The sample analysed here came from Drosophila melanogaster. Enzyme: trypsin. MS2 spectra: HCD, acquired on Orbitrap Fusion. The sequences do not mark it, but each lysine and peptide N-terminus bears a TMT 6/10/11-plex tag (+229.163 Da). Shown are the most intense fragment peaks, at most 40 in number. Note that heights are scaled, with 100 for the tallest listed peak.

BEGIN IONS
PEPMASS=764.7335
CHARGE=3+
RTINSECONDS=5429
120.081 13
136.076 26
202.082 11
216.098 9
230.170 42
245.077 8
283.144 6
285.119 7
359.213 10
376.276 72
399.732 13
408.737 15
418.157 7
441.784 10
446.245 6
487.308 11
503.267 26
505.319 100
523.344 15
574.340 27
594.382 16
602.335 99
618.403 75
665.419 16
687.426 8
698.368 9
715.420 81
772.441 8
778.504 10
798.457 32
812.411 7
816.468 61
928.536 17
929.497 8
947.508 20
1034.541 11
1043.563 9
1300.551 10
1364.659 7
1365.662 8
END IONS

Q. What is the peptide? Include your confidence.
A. ESGVITMSNTDYFIEK - 0.99

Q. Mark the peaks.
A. 120.081 -> imm F, 136.076 -> imm Y, 202.082 -> internal SN, 216.098 -> internal NT, 230.170 -> intact tag, 359.213 -> b1, 376.276 -> y1, 418.157 -> internal SNTD, 446.245 -> b2, 487.308 -> y2-H2O, 503.267 -> b3, 505.319 -> y2, 574.340 -> a4, 602.335 -> b4, 618.403 -> y3, 687.426 -> a5, 715.420 -> b5, 798.457 -> b6-H2O, 816.468 -> b6, 928.536 -> y5, 929.497 -> b7-H2O, 947.508 -> b7, 1034.541 -> b8, 1043.563 -> y6, 1364.659 -> b11, 1365.662 -> b11 isotope

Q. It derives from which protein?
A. TEP1-F (Tep3, Q9NFV6), residues 611 to 626.

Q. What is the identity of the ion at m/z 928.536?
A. It is y5 at m/z 928.536: the last 5 residues (YFIEK), charge 1+.